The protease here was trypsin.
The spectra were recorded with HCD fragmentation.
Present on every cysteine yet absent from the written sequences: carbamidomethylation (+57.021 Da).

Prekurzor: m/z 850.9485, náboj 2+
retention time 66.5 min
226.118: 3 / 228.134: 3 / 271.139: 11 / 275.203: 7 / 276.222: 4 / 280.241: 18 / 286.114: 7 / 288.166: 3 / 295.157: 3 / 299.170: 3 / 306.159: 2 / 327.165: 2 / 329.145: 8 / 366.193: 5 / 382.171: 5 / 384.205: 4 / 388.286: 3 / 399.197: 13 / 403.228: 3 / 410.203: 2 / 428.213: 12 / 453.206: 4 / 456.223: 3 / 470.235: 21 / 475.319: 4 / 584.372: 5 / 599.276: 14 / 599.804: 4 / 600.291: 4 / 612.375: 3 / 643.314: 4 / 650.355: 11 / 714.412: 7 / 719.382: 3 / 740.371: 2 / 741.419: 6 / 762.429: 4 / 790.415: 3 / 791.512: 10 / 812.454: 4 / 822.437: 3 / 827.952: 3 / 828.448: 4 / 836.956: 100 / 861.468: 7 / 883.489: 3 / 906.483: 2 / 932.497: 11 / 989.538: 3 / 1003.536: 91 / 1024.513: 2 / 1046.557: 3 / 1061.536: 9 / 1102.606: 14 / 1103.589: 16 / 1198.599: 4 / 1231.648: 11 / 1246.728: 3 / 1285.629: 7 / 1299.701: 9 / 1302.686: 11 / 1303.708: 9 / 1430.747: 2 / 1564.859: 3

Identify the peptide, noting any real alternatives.
(carb)-QVQAEVPGSPIFVMR (probable, 90%)

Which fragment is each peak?
y_9 (1003.536), b_4 (470.235), y_10 (1102.606), b_5 (599.276), b_3 (399.197), internal VQAE (428.213), y_11 (1231.648), y_12 (1302.686), b_2 (271.139), internal QAE (329.145), b_3-NH3 (382.171), y_6 (762.429), b_4-NH3 (453.206), internal VQA (299.170), y_2 (306.159), y_8 (906.483), y_13 (1430.747)